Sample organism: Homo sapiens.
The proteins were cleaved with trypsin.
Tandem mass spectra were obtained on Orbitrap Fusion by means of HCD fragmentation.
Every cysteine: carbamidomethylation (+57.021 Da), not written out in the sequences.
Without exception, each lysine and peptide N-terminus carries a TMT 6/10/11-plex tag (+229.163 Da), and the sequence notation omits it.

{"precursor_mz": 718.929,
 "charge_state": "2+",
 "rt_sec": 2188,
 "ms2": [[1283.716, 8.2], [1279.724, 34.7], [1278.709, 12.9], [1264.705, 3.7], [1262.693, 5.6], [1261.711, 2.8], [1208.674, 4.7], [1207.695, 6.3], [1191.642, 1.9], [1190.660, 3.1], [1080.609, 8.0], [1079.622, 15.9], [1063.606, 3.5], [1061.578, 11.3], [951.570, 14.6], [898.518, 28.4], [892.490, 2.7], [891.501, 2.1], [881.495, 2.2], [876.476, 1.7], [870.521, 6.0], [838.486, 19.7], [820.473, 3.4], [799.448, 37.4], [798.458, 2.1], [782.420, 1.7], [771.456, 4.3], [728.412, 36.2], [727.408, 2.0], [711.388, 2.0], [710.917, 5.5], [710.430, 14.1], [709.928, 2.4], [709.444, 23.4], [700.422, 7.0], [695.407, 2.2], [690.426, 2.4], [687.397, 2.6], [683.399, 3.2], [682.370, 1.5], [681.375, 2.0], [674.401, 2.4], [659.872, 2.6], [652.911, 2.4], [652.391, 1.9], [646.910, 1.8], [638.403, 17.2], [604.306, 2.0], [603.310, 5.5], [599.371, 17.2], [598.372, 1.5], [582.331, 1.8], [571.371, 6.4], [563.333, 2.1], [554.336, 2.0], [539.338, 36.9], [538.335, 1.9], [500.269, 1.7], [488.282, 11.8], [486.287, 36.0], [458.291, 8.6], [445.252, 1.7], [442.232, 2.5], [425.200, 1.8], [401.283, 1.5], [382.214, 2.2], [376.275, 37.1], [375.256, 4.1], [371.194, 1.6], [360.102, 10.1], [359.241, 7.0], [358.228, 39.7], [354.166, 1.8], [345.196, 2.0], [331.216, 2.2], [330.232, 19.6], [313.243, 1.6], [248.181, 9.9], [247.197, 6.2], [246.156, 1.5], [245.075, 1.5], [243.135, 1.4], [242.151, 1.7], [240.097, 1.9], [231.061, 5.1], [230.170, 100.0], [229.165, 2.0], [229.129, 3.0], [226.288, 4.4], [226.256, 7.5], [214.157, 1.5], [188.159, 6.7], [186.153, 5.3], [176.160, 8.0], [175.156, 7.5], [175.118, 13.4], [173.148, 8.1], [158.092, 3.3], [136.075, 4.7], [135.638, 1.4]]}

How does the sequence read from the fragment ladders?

The precursor ion at m/z 718.929 carries charge 2+, so its neutral mass is 1435.843 Da.

The y ions, taken from the C-terminus, build up from water plus a proton (19.018):
y1 376.275: +357.257 = K(+229.16)
y2 539.338: +163.063 = Y
y3 638.403: +99.065 = V
y4 709.444: +71.041 = A
y5 838.486: +129.042 = E
y6 951.570: +113.084 = L/I
y7 1079.622: +128.052 = Q
Step from the last y ion to MH+: 357.23 = Q with the terminal +229.16

b-ion ladder, read starting at the N-terminus, from a single proton (1.007):
b1 358.228: +357.221 = Q with the terminal +229.16
b2 486.287: +128.059 = Q
b3 599.371: +113.084 = L/I
b4 728.412: +129.041 = E
b5 799.448: +71.036 = A
b6 898.518: +99.070 = V
b7 1061.578: +163.060 = Y
From the final b ion to the whole peptide (MH+ minus water): 357.26 = K(+229.16)

The matched sequence, QQLEAVYK, has a theoretical mass of 1435.844 Da. The mass differences alone cannot distinguish L from I.

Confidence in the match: 0.99
Peak assignments: 136.08 = imm. Y, 214.16 = int QL-CO, 230.17 = intact tag, 242.15 = int QL, 243.14 = int LE, 330.23 = a1, 358.23 = b1, 371.19 = int QLE, 376.28 = y1, 442.23 = int QLEA, 458.29 = a2, 486.29 = b2, 539.34 = y2, 571.37 = a3, 599.37 = b3, 638.40 = y3, 700.42 = a4, 709.44 = y4, 709.93 = parent-H2O++, 711.39 = b4-NH3, 728.41 = b4, 771.46 = a5, 782.42 = b5-NH3, 799.45 = b5, 820.47 = y5-H2O, 838.49 = y5, 870.52 = a6, 881.50 = b6-NH3, 898.52 = b6, 951.57 = y6, 1061.58 = b7, 1079.62 = y7